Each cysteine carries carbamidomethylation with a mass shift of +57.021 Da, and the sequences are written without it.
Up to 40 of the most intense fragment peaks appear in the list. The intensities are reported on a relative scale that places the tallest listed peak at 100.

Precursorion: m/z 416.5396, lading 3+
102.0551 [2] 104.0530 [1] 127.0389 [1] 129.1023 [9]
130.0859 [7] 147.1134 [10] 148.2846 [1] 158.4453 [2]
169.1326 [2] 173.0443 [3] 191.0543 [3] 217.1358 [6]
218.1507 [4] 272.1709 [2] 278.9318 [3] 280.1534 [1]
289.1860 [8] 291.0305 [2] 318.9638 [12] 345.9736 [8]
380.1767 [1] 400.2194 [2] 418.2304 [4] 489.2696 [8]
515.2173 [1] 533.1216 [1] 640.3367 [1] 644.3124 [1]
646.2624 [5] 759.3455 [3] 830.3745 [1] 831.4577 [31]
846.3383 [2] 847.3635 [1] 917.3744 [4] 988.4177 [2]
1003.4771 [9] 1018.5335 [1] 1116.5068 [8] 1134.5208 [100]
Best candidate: IMRGEGDAEAAK (prob. 0.99)
Mods: none; Elemental formula: C50H86N16O19S; Calculated monoisotopic mass: 1246.5976 Da; Precursor mass error: -0.5 ppm; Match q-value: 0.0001; Source protein: Modulator of FtsH protease HflC (hflC, P0ABC5); Location: 270-281; Organism: Escherichia coli; Measured neutral mass: 1246.597 Da; Order taken from the database: G4-G6
Peak labels:
147.1134: y1+
218.1507: y2+
289.1860: y3+
418.2304: y4+
489.2696: y5+
847.3635: y9+
1003.4771: y10+
1134.5208: y11+
644.3124: b6+
759.3455: b7+
380.1767: b7++
830.3745: b8+
129.1023: y1-H2O+
130.0859: y1-NH3+
400.2194: y4-H2O+
1116.5068: y11-H2O+
217.1358: a2+
102.0551: imm E
104.0530: imm M

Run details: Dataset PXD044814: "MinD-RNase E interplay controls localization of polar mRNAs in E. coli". The sample under study is from Escherichia coli. Sample conditions: strain: chi1488 (minicell-producing); material: minicells (cell poles); extract: anti-GFP pull-down of MS2-GFP-bound RNA, on-bead tryptic digest. The digesting enzyme was trypsin. Instrument = Q Exactive Plus. Processing: isotope clusters collapsed and converted to charge 1; other peaks left as measured.